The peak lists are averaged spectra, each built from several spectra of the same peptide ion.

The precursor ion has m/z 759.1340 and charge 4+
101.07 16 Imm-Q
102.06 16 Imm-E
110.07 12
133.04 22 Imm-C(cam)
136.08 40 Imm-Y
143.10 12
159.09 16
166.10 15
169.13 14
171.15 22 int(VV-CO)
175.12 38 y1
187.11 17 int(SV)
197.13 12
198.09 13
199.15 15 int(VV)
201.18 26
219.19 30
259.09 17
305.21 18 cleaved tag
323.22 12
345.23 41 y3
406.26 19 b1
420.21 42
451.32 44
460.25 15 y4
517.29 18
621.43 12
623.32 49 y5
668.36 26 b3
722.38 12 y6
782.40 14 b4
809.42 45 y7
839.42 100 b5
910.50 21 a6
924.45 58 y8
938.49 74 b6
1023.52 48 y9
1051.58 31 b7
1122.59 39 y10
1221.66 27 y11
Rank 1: [+304.2054]-TFDNGVIC[+57.0215]ASEQSVVVVDSVYDAVR
How sure: secure
Modified residues: an iTRAQ 8-plex tag on the N-terminus and carbamidomethylation on C8
Calculated monoisotopic mass: 3032.5068 Da
Share of listed intensity explained: 74%
From protein: Bifunctional aldehyde-alcohol dehydrogenase AdhE (adhE, P0A9Q7)
Residues: 239-263
Organism: Escherichia coli
Order taken from the database: F2-D3, C8-V14, A23-V24

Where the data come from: organism=Escherichia coli. The method of fragmentation was HCD.